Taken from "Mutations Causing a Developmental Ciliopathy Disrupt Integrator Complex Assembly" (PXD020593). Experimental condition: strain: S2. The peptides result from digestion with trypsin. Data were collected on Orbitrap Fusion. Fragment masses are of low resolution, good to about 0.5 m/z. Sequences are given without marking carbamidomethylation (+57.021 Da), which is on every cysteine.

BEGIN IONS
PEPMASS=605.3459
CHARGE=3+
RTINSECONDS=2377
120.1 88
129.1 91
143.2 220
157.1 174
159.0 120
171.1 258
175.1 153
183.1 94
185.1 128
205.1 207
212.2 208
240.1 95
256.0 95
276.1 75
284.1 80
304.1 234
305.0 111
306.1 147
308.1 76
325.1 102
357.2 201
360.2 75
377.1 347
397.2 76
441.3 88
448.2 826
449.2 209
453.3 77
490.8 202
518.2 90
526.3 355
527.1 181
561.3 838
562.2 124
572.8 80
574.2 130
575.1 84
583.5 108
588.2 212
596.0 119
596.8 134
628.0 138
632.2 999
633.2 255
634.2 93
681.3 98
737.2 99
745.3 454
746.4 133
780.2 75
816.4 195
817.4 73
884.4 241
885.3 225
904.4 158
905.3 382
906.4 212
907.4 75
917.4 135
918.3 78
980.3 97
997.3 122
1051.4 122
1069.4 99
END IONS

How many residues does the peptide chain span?
The peptide is 18 residues long.

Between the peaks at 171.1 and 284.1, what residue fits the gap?
The gap is 113.0, which matches leucine or isoleucine (L/I), residue mass 113.1.

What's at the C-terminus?
R, arginine.

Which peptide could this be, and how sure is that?
AVLNEIGTVTALALAAMR
Reliability: 99%
Close rivals: -

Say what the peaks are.
| m/z | ion |
|---|---|
| 175.1 | y1 +R |
| 306.1 | y2 +M |
| 377.1 | y3 +A |
| 448.2 | y4 +A |
| 561.3 | y5 +L |
| 632.2 | y6 +A |
| 745.3 | y7 +L |
| 816.4 | y8 +A |
| 917.4 | y9 +T |
| 171.1 | b2 +AV |
| 284.1 | b3 +L |
| 1069.4 | b11 |
| 157.1 | y1-H2O |
| 360.2 | y3-NH3 |
| 490.8 | b10-H2O^2+ |
| 526.3 | b11-H2O^2+ |
| 562.2 | y5 13C |
| 633.2 | y6 13C |
| 746.4 | y7 13C |
| 817.4 | y8 13C |
| 918.3 | y9 13C |

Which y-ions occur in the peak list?
y1, y2, y3, y4, y5, y6, y7, y8 and y9.

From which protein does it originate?
APC-like, isoform A (Apc, Q9VAS9, Drosophila melanogaster), residues 456 to 473.

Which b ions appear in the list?
b2, b3 and b11.